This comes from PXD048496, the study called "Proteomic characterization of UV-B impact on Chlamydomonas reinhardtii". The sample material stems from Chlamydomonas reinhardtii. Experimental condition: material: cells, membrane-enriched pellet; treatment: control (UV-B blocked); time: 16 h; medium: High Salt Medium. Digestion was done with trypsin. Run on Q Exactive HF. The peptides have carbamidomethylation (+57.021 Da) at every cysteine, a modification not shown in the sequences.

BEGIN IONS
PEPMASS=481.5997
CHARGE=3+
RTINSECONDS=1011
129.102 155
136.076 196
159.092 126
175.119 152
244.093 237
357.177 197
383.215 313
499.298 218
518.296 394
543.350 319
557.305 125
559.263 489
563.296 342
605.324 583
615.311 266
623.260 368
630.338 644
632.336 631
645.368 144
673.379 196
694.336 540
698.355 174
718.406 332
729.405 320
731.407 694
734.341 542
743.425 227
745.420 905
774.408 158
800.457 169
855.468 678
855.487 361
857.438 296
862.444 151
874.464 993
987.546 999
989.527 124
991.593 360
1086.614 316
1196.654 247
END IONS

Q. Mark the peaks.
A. 129.102 [y1-H2O]; 357.177 [b3]; 518.296 [y5]; 615.311 [y6-NH3]; 632.336 [y6]; 745.420 [y7]; 857.438 [y8-NH3]; 874.464 [y8]; 987.546 [y9]; 1086.614 [y10]; 1196.654 [y11-H2O]

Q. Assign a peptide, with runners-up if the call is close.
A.
1) LDQVIELNGGKEK - firm

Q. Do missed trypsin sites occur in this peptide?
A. Missed cleavages: 1; C-terminal to K11.